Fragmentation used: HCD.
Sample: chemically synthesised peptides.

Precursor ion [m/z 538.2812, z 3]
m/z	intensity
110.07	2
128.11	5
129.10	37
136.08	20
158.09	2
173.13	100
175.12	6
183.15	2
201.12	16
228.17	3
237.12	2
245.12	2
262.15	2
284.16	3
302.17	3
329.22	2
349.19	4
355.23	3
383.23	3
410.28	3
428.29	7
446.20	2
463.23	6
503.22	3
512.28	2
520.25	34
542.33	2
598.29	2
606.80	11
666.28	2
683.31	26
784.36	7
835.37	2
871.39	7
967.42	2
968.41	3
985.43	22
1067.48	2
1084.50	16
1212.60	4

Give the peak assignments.
175.12 y1; 262.15 y2; 349.19 y3; 463.23 y4; 520.25 y5; 683.31 y6; 784.36 y7; 871.39 y8; 985.43 y9; 1084.50 y10; 1212.60 y11; 606.80 y11++; 201.12 b2; 302.17 b3; 158.09 y1-NH3; 245.12 y2-NH3; 446.20 y4-NH3; 503.22 y5-NH3; 666.28 y6-NH3; 967.42 y9-H2O; 968.41 y9-NH3; 1067.48 y10-NH3; 598.29 y11-NH3++; 284.16 b3-H2O; 383.23 b4-H2O; 173.13 a2; 228.17 internal VK; 329.22 internal TVK; 428.29 internal TVKV; 136.08 immonium Y

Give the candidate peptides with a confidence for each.
SITVKVNSTYGNSSR, 0.99

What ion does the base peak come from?
The identity of the m/z 173.13 peak is a2: the first 2 residues (SI), charge 1+, minus CO.

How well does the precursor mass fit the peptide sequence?
Taking 538.2812 as the calculated m/z, the error equals +0.1 ppm.

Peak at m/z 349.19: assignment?
The ion y3 gives the peak at m/z 349.19; it corresponds to the last 3 residues (SSR), charge 1+.